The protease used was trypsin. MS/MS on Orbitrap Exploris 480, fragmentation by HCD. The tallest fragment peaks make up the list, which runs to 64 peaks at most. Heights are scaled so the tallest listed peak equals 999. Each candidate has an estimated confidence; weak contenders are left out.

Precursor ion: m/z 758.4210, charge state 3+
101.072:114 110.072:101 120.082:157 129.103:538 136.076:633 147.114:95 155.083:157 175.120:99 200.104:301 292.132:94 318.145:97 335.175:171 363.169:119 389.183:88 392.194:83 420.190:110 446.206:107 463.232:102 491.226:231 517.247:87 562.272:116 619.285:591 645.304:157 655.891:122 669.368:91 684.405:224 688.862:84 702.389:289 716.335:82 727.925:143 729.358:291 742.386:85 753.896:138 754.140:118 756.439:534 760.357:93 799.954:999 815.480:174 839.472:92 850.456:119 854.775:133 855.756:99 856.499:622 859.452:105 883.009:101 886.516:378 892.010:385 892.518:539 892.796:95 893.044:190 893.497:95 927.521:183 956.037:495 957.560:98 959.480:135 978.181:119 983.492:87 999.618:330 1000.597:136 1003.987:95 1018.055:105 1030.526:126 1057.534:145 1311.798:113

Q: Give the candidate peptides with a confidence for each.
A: AGAYGAALSGSGPTLLALADRAAAK 0.99

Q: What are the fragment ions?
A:
ion	m/z
y17(2+)	799.95
imm(Y)	136.08
y18(2+)	856.50
y19(2+) iso1	892.52
y1-H2O	129.10
y16(2+)	756.44
y21(2+)	956.04
y19(2+)	892.01
y9	886.52
y10	999.62
b3	200.10
y7	702.39
b6	491.23
y14(2+)	684.41
y20(2+)	927.52
y8	815.48
a4	335.18
internal GP	155.08
y15(2+)	727.93
y13(2+)	655.89
b4	363.17
b7	562.27
a2	101.07
b5	420.19
a6	463.23
y19-H2O(2+)	883.01
y1	147.11
internal GAY	292.13
a5	392.19

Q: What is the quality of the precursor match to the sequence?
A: The error is +10.4 ppm relative to the theoretical m/z of 758.4131.

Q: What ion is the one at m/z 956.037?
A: What appears at m/z 956.037 is y21(2+), namely the last 21 residues (GAALSGSGPTLLALADRAAAK), charge 2+.

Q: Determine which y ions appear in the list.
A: y1, y7, y8, y9, y10, y13, y14, y15, y16, y17, y18, y19, y20 and y21.

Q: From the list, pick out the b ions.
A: b3, b4, b5, b6 and b7.